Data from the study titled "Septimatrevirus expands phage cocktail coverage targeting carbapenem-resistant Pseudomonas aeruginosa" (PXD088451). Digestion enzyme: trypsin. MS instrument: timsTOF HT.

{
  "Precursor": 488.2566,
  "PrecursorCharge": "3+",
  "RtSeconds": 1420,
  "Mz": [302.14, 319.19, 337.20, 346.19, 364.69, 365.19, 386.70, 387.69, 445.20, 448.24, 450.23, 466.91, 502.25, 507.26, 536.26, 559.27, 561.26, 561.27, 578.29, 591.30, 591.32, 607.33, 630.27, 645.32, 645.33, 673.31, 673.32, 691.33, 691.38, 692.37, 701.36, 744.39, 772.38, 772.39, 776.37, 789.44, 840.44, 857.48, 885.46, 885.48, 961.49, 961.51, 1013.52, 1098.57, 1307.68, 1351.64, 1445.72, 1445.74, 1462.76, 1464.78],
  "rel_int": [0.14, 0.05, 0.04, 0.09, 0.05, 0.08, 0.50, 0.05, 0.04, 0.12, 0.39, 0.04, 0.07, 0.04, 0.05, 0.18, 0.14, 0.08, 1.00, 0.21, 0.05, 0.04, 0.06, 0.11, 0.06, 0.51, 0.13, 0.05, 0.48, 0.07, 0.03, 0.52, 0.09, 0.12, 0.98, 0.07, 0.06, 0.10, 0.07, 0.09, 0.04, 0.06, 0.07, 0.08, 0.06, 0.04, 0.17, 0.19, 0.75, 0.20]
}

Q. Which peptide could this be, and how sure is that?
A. HQVHGNVIQSTSR
Certainty: 0.99

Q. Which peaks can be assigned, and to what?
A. 578.29 y5; 1462.76 prec; 744.39 a7; 673.31 b6; 386.70 b7++; 691.38 y6; 450.23 y4; 559.27 b5; 561.26 y5-NH3; 772.39 b7; 645.32 a6; 346.19 y6++; 365.19 b3; 1098.57 y10; 502.25 b4; 1013.52 b9; 885.46 b8; 961.51 y9; 1307.68 y12-H2O; 507.26 b9++; 337.20 a3

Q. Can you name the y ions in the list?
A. y4, y5, y6, y9 and y10.

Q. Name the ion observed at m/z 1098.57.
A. m/z 1098.57 = y10; the last 10 residues (HGNVIQSTSR), charge 1+.

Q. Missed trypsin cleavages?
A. No missed cleavages.

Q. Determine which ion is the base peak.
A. m/z 578.29 is identified as y5, representing the last 5 residues (QSTSR), charge 1+.